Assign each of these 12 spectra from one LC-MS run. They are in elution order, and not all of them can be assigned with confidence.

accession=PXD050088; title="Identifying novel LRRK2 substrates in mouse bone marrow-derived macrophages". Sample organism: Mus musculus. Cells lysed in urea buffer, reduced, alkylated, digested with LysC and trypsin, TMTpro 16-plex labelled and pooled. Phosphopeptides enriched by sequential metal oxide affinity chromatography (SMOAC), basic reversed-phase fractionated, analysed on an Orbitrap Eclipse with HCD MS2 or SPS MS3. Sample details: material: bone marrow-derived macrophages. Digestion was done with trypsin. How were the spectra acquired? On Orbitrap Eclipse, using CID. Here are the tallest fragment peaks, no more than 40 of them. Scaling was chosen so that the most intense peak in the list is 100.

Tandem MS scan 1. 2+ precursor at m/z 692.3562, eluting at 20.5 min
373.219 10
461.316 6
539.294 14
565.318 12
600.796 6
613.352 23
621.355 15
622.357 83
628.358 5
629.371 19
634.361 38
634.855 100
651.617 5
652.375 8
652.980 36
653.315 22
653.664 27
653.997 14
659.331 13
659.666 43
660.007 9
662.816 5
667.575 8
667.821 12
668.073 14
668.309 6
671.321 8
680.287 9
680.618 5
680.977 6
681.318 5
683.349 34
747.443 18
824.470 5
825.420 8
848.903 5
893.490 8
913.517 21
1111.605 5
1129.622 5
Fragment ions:
373.219 y3
461.316 b1
747.443 b4
539.294 y5-H3PO4
825.420 y8-H3PO4
913.517 b6-H3PO4
1111.605 b8-H3PO4
683.349 prec-H2O^2
Best candidate: [+304.2071]-RQSAPS[+79.9663]PTR (very strong)

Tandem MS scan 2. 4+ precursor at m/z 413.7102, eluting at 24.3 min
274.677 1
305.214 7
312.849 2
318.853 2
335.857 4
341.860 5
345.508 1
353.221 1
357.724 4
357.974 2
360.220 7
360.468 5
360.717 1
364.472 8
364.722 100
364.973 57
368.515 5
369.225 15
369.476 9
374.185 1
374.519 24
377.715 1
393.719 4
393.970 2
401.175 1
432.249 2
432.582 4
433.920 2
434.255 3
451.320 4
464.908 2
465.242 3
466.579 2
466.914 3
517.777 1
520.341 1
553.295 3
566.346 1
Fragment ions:
451.320 y1
274.677 b2^2
345.508 b5^3
401.175 b6^3
520.341 y2-H3PO4
305.214 whole tag
Best candidate: [+304.2071]-SRYS[+79.9663]RS[+79.9663]K[+304.2071] (very weak) / [+304.2071]-SRY[+79.9663]SRS[+79.9663]K[+304.2071] (very weak) / [+304.2071]-SRY[+79.9663]S[+79.9663]RSK[+304.2071] (very weak) / [+304.2071]-S[+79.9663]RYSRS[+79.9663]K[+304.2071] (very weak)
The site of the modification is ambiguous.

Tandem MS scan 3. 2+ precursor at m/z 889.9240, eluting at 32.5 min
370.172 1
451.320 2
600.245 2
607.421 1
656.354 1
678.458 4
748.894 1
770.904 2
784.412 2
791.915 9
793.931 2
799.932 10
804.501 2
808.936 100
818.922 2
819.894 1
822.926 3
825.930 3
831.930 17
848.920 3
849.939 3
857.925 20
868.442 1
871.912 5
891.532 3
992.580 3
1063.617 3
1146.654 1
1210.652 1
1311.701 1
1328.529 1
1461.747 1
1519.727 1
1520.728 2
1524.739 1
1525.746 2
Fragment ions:
451.320 y1
607.421 y2
678.458 y3
370.172 b4
1328.529 b13
804.501 y5-H3PO4
891.532 y6-H3PO4
992.580 y7-H3PO4
1063.617 y8-H3PO4
1210.652 y9-H3PO4
1311.701 y10-H3PO4
656.354 y10-H3PO4^2
748.894 y12-H3PO4^2
784.412 y13-H3PO4^2
600.245 b6-H2O
857.925 prec-CH4SO^2
Best candidate: [+42.0106]-AANATM[+15.9949]ATSGS[+79.9663]ARK[+304.2071] (moderate) / [+42.0106]-AANATM[+15.9949]ATS[+79.9663]GSARK[+304.2071] (very weak)
The site of the modification is ambiguous.

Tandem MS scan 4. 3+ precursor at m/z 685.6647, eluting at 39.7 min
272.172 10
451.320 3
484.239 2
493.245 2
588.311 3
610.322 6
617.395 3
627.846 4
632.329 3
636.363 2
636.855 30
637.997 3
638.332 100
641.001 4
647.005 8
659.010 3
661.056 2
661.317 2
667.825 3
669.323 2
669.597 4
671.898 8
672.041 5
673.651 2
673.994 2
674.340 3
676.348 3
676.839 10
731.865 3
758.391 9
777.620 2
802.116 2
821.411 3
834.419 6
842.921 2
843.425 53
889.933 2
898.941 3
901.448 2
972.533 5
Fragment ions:
272.172 y2
617.395 b3
972.533 b6
758.391 b11^2
493.245 y9-H3PO4^2
843.425 b13-H3PO4^2
Best candidate: [+304.2071]-VNVPEESRNGETS[+79.9663]PR (strong)

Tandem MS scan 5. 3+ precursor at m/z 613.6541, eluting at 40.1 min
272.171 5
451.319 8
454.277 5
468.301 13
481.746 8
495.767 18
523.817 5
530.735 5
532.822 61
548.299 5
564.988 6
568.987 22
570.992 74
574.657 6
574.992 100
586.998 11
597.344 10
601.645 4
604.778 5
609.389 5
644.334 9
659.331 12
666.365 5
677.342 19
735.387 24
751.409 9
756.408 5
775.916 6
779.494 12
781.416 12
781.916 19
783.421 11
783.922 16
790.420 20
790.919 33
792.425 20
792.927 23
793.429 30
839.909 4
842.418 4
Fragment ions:
451.319 y1
609.389 y3
779.494 y5
468.301 y6^2
532.822 y7^2
597.344 y8^2
530.735 b6^2
523.817 y7-H2O^2
548.299 b3-H3PO4
677.342 b4-H3PO4
481.746 b6-H3PO4^2
Best candidate: [+304.2071]-SSS[+79.9663]EERGLGTK[+304.2071] (very weak) / [+304.2071]-S[+79.9663]SSEERGLGTK[+304.2071] (very weak) / [+304.2071]-SS[+79.9663]SEERGLGTK[+304.2071] (very weak)
The site of the modification is ambiguous.

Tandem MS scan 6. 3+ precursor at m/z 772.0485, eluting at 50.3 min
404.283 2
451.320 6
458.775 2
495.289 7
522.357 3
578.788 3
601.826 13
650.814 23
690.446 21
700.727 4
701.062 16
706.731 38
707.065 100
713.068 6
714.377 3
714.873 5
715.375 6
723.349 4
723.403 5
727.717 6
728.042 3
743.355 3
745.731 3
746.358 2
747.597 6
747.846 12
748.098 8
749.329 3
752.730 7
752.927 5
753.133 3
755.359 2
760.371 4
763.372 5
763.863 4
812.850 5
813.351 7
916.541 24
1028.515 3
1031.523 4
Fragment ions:
451.320 y1
522.357 y2
690.446 y4
916.541 y6
458.775 y6^2
404.283 b1
812.850 b12^2
495.289 b7-H3PO4^2
578.788 b8-H3PO4^2
650.814 b10-H3PO4^2
763.863 b12-H3PO4^2
813.351 b12^2 13C
Best candidate: [+304.2071]-VSSSRS[+79.9663]VS[+79.9663]GSPEPAAK[+304.2071] (very weak) / [+304.2071]-VS[+79.9663]SSRSVS[+79.9663]GSPEPAAK[+304.2071] (very weak) / [+304.2071]-VS[+79.9663]SSRSVSGS[+79.9663]PEPAAK[+304.2071] (very weak) / [+304.2071]-VSSSRS[+79.9663]VSGS[+79.9663]PEPAAK[+304.2071] (very weak)
The site of the modification is ambiguous.

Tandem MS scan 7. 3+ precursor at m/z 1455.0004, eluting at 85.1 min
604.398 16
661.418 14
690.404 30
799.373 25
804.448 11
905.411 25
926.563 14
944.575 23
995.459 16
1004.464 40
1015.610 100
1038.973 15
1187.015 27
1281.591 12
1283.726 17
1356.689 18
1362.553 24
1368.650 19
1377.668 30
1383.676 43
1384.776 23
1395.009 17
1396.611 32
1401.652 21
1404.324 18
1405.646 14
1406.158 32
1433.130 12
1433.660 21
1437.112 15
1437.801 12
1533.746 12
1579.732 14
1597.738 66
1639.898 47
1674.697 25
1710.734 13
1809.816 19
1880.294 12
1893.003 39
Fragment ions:
690.404 y6
804.448 y7
1281.591 y11
1597.738 y15
799.373 y15^2
1809.816 y17
905.411 y17^2
1004.464 y19^2
1187.015 y22^2
1362.553 y25^2
1674.697 y32^2
1880.294 y37^2
604.398 b3
661.418 b4
944.575 b7
1015.610 b8
1283.726 b11
1384.776 b12
1639.898 b15
1533.746 y15-CH4SO
1579.732 y15-H2O
995.459 y19-H2O^2
1038.973 y20-H3PO4^2
926.563 b7-H2O
1437.801 b13-H2O
1893.003 b18-H3PO4
1433.660 prec-CH4SO^3
Best candidate: [+304.2071]-TVVGPSVAPGNTAPSPSS[+79.9663]PTS[+79.9663]PTPDGTASSEM[+15.9949]NNPHAIPR (weak) / [+304.2071]-TVVGPSVAPGNTAPSPSS[+79.9663]PTSPT[+79.9663]PDGTASSEM[+15.9949]NNPHAIPR (very weak) / [+304.2071]-TVVGPSVAPGNTAPSPS[+79.9663]SPTS[+79.9663]PTPDGTASSEM[+15.9949]NNPHAIPR (very weak)
The site of the modification is ambiguous.

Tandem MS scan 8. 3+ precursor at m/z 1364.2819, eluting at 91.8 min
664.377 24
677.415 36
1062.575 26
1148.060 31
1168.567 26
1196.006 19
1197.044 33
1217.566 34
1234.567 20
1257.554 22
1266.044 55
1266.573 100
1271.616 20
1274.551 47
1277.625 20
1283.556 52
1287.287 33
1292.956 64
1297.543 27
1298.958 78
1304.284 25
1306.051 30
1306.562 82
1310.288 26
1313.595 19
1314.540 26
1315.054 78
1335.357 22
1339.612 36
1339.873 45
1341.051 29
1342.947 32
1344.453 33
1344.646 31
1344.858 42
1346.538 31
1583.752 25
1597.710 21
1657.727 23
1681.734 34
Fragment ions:
677.415 y3
1062.575 y6
1657.727 y11
1681.734 b14
1217.566 b20^2
1197.044 y17-NH3^2
1583.752 b14-H3PO4
1168.567 b20-H3PO4^2
1342.947 prec-CH4SO^3
Best candidate: [+304.2071]-SGSGM[+15.9949]S[+79.9663]VISSSSVDQRLPEEPSS[+79.9663]EDEQQPEK[+304.2071] (very weak) / [+304.2071]-S[+79.9663]GSGM[+15.9949]SVISSSSVDQRLPEEPSS[+79.9663]EDEQQPEK[+304.2071] (very weak) / [+304.2071]-SGS[+79.9663]GM[+15.9949]SVISSSSVDQRLPEEPSS[+79.9663]EDEQQPEK[+304.2071] (very weak)
The site of the modification is ambiguous.

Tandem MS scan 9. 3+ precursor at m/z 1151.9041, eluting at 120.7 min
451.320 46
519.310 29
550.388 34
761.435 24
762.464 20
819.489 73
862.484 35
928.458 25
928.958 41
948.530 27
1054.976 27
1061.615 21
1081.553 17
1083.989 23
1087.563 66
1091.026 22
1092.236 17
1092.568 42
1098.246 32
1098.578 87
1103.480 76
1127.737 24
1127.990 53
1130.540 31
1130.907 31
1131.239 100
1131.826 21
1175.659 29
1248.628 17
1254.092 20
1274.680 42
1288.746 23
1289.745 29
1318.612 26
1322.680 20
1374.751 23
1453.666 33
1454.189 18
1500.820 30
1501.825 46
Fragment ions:
451.320 y1
550.388 y2
762.464 y4
819.489 y5
948.530 y6
1061.615 y7
1175.659 y8
1288.746 y9
1500.820 y11
519.310 b2
761.435 b4
862.484 b5
1274.680 b9
928.458 b14-H3PO4^2
928.958 b14-H3PO4^2 13C
1289.745 y9 13C
1501.825 y11 13C
Best candidate: [+304.2071]-VDLETPSLDVHM[+15.9949]ES[+79.9663]PDINIEGPDVK[+304.2071] (very strong)

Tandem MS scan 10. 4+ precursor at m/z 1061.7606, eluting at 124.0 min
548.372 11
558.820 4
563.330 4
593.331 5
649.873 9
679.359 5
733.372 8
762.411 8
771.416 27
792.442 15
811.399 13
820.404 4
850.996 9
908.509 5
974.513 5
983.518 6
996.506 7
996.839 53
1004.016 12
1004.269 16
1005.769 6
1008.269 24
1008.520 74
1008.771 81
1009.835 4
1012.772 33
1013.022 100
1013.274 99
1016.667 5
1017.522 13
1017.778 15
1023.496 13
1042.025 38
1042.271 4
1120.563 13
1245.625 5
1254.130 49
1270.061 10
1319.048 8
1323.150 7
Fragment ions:
563.330 y4
1120.563 y9
1042.025 y18^2
1254.130 y22^2
679.359 b4
792.442 b5
558.820 b8^2
1245.625 y22-NH3^2
593.331 b9-H3PO4^2
649.873 b10-H3PO4^2
733.372 b11-H2O^2
820.404 b13-H3PO4^2
Best candidate: [+304.2071]-ESSAIPARS[+79.9663]LSSS[+79.9663]PQAQPPRPAELSDEEVAELFQR (weak) / [+304.2071]-ESSAIPARS[+79.9663]LS[+79.9663]SSPQAQPPRPAELSDEEVAELFQR (very weak) / [+304.2071]-ESSAIPARSLS[+79.9663]SS[+79.9663]PQAQPPRPAELSDEEVAELFQR (very weak)
The site of the modification is ambiguous.

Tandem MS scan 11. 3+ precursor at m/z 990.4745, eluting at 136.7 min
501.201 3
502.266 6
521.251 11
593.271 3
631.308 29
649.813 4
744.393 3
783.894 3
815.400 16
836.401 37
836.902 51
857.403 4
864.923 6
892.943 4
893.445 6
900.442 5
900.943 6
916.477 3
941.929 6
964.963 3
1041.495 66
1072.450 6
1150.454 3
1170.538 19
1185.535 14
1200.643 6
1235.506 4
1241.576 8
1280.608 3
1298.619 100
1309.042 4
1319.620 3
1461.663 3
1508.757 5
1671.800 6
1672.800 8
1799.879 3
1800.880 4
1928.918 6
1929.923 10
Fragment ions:
1041.495 y5
521.251 y5^2
1671.800 y10
836.401 y10^2
1799.879 y11
900.442 y11^2
1170.538 b9
1298.619 b10
1928.918 b15
964.963 b15^2
1200.643 b10-H3PO4
1280.608 b10-H2O
836.902 y10^2 13C
900.943 y11^2 13C
1672.800 y10 13C
1800.880 y11 13C
1929.923 b15 13C
Best candidate: [+304.2071]-GGNANAT[+79.9663]VTQVLRDM[+15.9949]EFFS[+79.9663]K[+304.2071] (weak) / [+304.2071]-GGNANATVT[+79.9663]QVLRDM[+15.9949]EFFS[+79.9663]K[+304.2071] (very weak)
The site of the modification is ambiguous.

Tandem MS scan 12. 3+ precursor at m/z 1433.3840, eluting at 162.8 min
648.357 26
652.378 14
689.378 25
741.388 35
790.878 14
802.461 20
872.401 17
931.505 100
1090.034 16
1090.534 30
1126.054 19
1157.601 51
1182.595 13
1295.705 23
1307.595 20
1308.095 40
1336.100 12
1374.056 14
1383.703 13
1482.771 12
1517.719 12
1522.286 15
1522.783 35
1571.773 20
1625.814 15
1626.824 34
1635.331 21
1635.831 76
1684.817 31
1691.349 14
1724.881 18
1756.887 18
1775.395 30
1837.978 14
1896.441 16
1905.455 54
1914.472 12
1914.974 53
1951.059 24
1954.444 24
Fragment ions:
689.378 b4
802.461 b5
931.505 b6
1157.601 b8
1383.703 b10
1625.814 b12
1724.881 b13
1837.978 b14
1951.059 b15
652.378 y6-H3PO4
1295.705 y12-H3PO4
648.357 y12-H3PO4^2
741.388 y14-H3PO4^2
1090.034 y21-H3PO4^2
1522.286 y29-H3PO4^2
1635.331 y31-H3PO4^2
1896.441 y35-H2O^2
1914.472 b34-H3PO4^2
1954.444 b34-H2O^2
1090.534 y21-H3PO4^2 13C
1522.783 y29-H3PO4^2 13C
1635.831 y31-H3PO4^2 13C
Best candidate: [+304.2071]-SPAELEPEPELEVLLAPVEEAGDADEGTVTRPLS[+79.9663]PTR (strong)